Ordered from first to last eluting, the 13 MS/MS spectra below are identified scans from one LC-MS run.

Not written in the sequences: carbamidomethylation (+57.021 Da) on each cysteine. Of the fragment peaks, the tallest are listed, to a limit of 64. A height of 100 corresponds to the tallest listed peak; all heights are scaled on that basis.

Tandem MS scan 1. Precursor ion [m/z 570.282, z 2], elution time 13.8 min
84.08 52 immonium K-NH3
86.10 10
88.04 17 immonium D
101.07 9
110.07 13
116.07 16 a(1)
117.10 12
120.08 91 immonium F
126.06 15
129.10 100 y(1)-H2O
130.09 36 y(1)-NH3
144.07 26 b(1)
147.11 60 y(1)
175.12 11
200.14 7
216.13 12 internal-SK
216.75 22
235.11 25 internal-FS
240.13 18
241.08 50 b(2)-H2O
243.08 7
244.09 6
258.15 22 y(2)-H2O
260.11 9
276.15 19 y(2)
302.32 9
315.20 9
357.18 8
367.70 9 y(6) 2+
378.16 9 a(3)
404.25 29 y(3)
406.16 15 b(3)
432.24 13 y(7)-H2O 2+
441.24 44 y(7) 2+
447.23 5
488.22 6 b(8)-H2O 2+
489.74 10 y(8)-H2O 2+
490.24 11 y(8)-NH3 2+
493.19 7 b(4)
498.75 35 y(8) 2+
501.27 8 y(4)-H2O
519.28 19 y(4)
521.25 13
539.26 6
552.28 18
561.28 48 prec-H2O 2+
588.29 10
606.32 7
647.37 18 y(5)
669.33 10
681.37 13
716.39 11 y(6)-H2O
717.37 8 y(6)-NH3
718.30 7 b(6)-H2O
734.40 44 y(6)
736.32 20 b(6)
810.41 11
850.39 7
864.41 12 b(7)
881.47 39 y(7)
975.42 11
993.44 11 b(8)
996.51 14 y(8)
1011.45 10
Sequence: [Acetyl]-TDFSKDKEK [0.99]
Chemical formula: C49H78N12O19
Calculated monoisotopic mass: 1138.5506 Da
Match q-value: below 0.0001
Order not fixed by the main ion series: none

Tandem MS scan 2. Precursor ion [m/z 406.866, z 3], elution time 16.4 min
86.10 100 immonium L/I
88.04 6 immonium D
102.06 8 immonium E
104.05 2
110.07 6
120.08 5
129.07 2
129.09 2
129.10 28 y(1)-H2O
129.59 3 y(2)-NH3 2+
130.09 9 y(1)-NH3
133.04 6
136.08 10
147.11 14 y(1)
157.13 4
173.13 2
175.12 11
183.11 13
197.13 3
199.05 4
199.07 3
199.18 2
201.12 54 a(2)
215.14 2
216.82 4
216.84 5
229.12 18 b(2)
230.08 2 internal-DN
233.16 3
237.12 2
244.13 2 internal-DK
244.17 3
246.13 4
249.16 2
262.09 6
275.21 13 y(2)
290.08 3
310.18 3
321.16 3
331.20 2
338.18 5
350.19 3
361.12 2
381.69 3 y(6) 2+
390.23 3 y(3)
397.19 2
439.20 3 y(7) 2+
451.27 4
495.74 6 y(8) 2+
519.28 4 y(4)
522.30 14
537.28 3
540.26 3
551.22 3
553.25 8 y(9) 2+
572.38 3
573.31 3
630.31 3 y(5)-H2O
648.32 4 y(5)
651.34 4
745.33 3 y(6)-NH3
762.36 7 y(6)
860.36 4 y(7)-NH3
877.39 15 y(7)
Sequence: LDLDNEEDKK [0.99]
Chemical formula: C50H83N13O22
Calculated monoisotopic mass: 1217.5776 Da
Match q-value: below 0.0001
Order not fixed by the main ion series: none

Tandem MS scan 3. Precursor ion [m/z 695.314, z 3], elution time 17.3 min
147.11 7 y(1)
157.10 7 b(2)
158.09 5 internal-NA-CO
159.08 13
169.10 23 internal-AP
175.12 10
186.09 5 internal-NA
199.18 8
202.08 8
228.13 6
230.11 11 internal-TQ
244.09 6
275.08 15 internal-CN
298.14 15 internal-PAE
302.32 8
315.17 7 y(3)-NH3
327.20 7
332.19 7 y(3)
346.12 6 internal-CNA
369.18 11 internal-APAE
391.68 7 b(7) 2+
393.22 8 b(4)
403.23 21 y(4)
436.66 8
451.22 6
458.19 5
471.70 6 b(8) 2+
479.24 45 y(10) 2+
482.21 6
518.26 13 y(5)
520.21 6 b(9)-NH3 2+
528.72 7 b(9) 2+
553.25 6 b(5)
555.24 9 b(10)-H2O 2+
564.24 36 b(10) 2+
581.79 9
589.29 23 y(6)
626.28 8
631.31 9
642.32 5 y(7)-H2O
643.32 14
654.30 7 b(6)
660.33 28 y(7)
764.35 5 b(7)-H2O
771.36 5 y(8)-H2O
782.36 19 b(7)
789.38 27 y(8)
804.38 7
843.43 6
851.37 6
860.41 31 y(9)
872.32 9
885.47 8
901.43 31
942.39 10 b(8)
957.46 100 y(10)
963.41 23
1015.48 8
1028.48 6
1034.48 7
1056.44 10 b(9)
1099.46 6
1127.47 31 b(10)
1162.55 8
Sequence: GVVHCTQCNAPAEAADANAK [0.99]
Chemical formula: C83H134N28O31S2
Calculated monoisotopic mass: 2082.9211 Da
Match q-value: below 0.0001
Order not fixed by the main ion series: G1-V2, V3-H4, N18-A19

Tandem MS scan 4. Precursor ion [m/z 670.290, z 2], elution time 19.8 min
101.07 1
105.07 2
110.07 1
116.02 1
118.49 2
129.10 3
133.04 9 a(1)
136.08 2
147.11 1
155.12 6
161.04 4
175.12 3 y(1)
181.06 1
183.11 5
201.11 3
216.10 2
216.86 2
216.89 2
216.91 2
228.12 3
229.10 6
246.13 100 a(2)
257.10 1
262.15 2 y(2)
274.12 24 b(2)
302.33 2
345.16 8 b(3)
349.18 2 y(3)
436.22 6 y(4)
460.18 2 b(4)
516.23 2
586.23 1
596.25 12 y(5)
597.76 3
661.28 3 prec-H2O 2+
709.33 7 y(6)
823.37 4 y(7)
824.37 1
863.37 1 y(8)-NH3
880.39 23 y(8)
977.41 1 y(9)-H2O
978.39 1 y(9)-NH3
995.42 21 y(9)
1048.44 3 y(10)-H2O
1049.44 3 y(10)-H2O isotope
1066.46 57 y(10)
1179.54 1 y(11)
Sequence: CIADGNLCSSSR [0.99]
Chemical formula: C50H86N18O21S2
Calculated monoisotopic mass: 1338.5656 Da
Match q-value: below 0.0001
Taxon: Giardia duodenalis
Order not fixed by the main ion series: none

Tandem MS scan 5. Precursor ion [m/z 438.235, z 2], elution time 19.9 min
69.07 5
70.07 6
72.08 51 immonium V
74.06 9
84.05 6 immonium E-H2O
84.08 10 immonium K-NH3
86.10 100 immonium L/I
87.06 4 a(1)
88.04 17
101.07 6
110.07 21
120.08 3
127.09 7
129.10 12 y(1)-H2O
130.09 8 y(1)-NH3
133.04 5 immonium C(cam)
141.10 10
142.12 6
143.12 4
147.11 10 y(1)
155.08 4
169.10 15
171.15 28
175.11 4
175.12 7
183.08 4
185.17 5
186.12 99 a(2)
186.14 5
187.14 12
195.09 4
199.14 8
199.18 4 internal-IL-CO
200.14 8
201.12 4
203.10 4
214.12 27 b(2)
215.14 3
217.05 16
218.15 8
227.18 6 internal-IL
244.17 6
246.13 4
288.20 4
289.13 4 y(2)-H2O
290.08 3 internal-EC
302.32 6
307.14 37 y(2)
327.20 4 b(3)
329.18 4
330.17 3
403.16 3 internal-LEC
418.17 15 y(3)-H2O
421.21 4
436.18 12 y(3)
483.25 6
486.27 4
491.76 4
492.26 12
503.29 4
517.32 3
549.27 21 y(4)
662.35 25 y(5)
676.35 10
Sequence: NVILECK [0.99]
Chemical formula: C37H66N10O12S
Calculated monoisotopic mass: 874.4582 Da
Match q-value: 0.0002
Taxon: Giardia duodenalis
Order not fixed by the main ion series: N1-V2

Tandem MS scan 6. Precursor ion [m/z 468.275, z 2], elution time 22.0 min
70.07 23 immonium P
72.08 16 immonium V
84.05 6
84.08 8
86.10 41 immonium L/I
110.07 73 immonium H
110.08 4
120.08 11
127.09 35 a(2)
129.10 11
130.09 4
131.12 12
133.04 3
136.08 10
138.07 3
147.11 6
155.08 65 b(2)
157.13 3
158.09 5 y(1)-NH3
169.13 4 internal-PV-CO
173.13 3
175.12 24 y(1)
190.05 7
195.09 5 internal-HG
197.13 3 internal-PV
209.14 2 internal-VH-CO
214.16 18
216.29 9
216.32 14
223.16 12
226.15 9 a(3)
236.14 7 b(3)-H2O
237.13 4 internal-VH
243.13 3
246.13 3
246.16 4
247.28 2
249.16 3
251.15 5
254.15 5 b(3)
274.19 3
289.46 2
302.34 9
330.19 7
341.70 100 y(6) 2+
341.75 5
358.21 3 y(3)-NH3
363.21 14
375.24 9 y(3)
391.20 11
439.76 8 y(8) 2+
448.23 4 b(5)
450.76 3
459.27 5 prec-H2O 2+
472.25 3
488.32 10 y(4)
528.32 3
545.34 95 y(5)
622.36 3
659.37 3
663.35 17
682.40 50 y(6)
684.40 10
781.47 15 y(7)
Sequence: GPVHGISLR [0.99]
Chemical formula: C41H70N14O11
Calculated monoisotopic mass: 934.5348 Da
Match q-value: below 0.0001
Taxon: Giardia duodenalis
Order not fixed by the main ion series: S7-L8

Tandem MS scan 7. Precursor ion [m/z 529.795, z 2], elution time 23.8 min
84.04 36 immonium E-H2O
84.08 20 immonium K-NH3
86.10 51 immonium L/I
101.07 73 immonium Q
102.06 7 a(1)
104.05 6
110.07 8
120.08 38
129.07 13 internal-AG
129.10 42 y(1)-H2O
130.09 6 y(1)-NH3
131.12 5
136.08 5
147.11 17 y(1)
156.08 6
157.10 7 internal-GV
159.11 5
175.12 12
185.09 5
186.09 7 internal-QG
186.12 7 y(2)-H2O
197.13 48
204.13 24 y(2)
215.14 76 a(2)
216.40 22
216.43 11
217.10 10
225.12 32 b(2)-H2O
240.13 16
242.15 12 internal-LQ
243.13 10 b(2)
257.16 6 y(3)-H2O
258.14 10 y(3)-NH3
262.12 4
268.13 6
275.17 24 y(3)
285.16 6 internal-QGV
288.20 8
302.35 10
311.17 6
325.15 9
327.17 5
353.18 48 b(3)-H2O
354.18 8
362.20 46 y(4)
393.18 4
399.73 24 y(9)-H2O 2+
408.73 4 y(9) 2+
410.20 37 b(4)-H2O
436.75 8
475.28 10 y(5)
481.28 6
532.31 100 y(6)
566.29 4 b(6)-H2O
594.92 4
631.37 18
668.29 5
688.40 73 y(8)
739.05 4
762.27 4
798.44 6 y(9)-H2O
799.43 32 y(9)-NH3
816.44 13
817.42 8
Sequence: ELQGVGLSAGK [0.99]
Chemical formula: C45H79N13O16
Calculated monoisotopic mass: 1057.5768 Da
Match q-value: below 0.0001
Order not fixed by the main ion series: E1-L2, G4-V5

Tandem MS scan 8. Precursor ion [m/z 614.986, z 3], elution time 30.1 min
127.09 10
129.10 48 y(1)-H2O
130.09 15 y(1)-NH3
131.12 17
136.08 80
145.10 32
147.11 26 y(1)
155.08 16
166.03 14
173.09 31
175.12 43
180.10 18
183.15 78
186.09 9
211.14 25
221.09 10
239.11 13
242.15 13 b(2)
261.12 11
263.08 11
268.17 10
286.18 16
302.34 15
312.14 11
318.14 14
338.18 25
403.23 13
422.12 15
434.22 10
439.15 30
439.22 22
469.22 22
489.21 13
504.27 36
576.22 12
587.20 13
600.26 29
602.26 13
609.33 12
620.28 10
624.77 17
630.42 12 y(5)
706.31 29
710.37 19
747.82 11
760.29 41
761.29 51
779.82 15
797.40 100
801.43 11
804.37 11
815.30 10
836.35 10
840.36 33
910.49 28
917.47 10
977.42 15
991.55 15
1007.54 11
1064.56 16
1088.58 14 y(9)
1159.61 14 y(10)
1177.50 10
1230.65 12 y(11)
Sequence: LQDAGQAADDEVIELKK [0.90]
Chemical formula: C78H131N21O30
Calculated monoisotopic mass: 1841.9371 Da
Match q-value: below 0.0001
Taxon: Giardia duodenalis
Order not fixed by the main ion series: L1-Q2, D3-Q6, D9-V12, I13-K16
Likely co-fragmented peptide: YGPISTGIYEK, charge 2, m/z 614.31; its peaks: b(2) 221.09, b(3) 318.14, y(3) 439.22, y(5) 609.33, y(6) 710.37, y(7) 797.40, y(8) 910.49, y(9) 1007.54, y(10) 1064.56

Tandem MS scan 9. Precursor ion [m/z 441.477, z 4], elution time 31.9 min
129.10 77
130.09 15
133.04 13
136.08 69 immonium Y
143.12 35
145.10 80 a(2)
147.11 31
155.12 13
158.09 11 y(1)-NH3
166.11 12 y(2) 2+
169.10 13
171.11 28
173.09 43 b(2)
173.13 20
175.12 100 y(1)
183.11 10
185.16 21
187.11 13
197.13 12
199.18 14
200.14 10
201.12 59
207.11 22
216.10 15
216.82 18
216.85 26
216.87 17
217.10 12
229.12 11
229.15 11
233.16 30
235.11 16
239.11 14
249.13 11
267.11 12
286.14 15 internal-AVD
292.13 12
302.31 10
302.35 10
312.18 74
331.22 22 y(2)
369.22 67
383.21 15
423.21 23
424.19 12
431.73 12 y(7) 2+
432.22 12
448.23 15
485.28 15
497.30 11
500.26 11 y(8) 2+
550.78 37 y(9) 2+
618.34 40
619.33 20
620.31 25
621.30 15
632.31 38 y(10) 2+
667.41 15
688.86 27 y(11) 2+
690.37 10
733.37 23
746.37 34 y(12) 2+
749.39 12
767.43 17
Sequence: TAVDLYTHTFAPDRR [0.99]
Chemical formula: C78H119N23O24
Calculated monoisotopic mass: 1761.8798 Da
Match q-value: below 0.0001
Order not fixed by the main ion series: T1-A2, T9-D13

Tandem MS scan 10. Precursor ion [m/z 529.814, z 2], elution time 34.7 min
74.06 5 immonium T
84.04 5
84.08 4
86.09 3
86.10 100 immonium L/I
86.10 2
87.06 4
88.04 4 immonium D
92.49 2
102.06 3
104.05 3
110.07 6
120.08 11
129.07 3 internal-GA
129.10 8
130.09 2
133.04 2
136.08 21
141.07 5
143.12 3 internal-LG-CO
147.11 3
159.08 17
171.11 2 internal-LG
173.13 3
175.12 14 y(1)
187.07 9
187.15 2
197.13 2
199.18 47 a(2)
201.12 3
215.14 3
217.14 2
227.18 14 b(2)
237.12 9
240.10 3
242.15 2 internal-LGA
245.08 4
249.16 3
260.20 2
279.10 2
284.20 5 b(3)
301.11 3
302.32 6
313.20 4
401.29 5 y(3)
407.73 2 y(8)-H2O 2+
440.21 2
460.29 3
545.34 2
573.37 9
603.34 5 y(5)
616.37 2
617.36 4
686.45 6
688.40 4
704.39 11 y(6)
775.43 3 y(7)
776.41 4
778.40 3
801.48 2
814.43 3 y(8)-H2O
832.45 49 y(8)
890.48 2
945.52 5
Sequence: LLGATSDLIR [0.99]
Chemical formula: C46H83N13O15
Calculated monoisotopic mass: 1057.6132 Da
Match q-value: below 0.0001
Order not fixed by the main ion series: S6-D7

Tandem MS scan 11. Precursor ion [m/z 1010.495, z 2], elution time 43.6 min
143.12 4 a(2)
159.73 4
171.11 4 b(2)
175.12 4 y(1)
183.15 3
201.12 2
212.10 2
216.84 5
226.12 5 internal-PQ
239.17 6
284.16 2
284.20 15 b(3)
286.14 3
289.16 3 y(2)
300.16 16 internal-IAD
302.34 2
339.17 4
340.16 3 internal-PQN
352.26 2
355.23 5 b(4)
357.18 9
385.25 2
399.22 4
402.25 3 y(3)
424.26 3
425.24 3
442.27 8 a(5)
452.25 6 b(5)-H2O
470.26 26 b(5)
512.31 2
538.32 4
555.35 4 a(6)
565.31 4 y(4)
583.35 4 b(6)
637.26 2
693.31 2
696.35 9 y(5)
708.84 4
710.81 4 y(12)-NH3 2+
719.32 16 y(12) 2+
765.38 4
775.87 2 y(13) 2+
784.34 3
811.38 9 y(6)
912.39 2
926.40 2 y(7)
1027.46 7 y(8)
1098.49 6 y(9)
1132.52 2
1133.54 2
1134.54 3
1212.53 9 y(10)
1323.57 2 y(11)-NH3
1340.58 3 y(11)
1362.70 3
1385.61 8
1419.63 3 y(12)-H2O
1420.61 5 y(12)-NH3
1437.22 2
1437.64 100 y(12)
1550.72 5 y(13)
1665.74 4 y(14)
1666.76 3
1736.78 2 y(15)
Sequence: GIIADIPQNATDDMYLNR [0.99]
Chemical formula: C86H138N24O30S
Calculated monoisotopic mass: 2018.9731 Da
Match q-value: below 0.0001
Order not fixed by the main ion series: G1-I2

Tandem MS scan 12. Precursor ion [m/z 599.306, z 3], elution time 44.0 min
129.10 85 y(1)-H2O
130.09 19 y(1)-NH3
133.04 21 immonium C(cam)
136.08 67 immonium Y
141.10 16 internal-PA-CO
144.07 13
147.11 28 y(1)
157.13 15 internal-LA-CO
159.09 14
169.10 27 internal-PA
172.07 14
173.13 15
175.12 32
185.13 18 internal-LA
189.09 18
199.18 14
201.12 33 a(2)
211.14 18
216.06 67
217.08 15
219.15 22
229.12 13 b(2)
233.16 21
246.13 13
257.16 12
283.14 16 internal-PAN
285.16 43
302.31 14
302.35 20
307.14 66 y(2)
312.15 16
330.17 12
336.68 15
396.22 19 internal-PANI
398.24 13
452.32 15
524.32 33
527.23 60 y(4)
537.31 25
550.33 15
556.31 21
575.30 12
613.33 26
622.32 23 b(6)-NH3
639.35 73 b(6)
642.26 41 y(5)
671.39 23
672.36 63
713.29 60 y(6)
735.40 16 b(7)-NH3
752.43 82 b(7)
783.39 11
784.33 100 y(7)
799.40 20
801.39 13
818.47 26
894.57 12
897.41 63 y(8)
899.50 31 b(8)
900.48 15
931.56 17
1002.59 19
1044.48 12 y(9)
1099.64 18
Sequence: DIKPANIFLAADGYCK [0.99]
Chemical formula: C81H126N20O24S
Calculated monoisotopic mass: 1794.8975 Da
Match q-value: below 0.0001
Order not fixed by the main ion series: D1-I2, K3-N6, G13-Y14

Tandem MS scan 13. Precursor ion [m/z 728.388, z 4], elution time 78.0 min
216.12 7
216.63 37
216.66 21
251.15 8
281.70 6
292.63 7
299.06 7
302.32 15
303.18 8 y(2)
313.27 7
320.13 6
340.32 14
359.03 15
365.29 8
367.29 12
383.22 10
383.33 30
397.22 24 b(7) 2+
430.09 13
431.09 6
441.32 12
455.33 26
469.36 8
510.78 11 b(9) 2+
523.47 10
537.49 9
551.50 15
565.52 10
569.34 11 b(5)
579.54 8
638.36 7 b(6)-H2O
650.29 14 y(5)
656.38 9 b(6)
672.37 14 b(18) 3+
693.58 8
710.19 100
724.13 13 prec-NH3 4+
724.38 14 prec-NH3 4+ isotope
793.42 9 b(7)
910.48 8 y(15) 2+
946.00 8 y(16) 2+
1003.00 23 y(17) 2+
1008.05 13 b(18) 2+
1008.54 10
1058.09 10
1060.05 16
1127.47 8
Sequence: RAELVSHLNASLRPLIDEVFSMEQR [0.90]
Chemical formula: C126H208N38O39S
Calculated monoisotopic mass: 2909.5182 Da
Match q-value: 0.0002
Taxon: Giardia duodenalis
Order not fixed by the main ion series: R1-V5, S11-E18, V19-F20, S21-E23, Q24-R25

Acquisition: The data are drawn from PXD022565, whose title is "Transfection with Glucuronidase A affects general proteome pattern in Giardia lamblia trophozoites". Source species: Giardia duodenalis assemblage B. Sample details: strain: WBC6; material: trophozoites; genotype: wild type (untransfected); medium: modified TYI-S-33. Digestion of the proteins employed trypsin. For these measurements the instrument was Q Exactive HF and fragmentation was done by HCD.